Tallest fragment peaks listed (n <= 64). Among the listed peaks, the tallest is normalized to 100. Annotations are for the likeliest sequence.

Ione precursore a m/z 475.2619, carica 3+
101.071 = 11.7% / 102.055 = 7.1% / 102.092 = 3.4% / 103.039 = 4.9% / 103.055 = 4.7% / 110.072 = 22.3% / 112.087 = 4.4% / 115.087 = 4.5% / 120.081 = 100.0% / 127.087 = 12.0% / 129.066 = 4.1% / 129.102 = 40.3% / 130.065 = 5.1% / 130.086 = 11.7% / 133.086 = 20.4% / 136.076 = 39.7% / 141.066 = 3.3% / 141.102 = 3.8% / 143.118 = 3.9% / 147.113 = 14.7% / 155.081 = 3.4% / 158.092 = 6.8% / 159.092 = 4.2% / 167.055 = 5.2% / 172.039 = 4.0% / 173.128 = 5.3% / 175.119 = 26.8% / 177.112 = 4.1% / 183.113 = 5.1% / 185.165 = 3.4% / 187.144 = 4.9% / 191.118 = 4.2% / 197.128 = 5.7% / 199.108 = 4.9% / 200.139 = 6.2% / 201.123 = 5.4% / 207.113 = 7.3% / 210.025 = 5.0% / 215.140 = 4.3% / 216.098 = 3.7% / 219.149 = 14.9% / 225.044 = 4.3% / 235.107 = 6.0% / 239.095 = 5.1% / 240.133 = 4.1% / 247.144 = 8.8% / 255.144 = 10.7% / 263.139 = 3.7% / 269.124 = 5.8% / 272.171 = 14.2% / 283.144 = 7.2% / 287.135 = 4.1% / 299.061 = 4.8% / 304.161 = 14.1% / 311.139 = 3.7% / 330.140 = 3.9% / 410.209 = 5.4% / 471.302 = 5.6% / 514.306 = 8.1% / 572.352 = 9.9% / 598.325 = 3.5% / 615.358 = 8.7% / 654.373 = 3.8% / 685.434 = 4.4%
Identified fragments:
imm(F): 120.08
imm(Y): 136.08
y1: 175.12
a2: 219.15
y2: 272.17
imm(Q): 101.07
y2-NH3: 255.14
b2: 247.14
y5: 615.36
y4: 514.31
int YA-CO: 207.11
int FY-CO: 283.14
y1-NH3: 158.09
int YA: 235.11
int ASQ-H2O: 269.12
int LT-H2O: 197.13
b3: 410.21
int LT-CO: 187.14
imm(R-NH3): 112.09
int LT: 215.14
int ASQ: 287.14
int FY: 311.14
int SQ: 216.10
y5-NH3: 598.33
Peptide call: VFYASQLTAK(carb)PR, 0.40 / VFYASQITAK(carb)PR, 0.40 / something else, 0.20
Leucine and isoleucine cannot be told apart here.

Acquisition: Proteins were subjected to digestion with trypsin. For these spectra the fragmentation method was HCD.